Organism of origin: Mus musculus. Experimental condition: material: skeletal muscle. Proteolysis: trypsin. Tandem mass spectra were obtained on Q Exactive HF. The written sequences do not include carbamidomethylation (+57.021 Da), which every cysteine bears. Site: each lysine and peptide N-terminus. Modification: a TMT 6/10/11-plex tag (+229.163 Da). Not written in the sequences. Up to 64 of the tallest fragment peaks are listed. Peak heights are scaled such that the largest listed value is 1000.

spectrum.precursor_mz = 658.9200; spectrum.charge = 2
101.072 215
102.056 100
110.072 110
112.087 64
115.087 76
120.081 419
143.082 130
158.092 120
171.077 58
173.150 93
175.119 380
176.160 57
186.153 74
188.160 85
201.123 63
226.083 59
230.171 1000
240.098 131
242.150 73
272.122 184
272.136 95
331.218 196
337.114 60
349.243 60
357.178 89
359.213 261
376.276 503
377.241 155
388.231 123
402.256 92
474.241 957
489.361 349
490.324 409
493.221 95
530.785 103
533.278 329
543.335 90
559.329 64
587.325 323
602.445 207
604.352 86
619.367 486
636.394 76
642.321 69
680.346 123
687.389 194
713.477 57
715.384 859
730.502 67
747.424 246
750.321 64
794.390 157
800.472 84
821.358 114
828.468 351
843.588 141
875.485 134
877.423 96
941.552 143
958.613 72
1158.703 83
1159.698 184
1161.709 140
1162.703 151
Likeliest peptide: EDLQILK - 65% / EDIQLLK - 25%
I/L variants: identical fragment masses.
Peak labels (best match): imm. Q 101.072; imm. E 102.056; tag ion 230.171; a1 331.218; internal-DLQ 357.178; b1 359.213; y1 376.276; b2 474.241; y2 489.361; a3 559.329; b3 587.325; y3 602.445; a4 687.389; y4-NH3 713.477; b4 715.384; y4 730.502; a5 800.472; b5 828.468; y5 843.588; b6 941.552; y6 958.613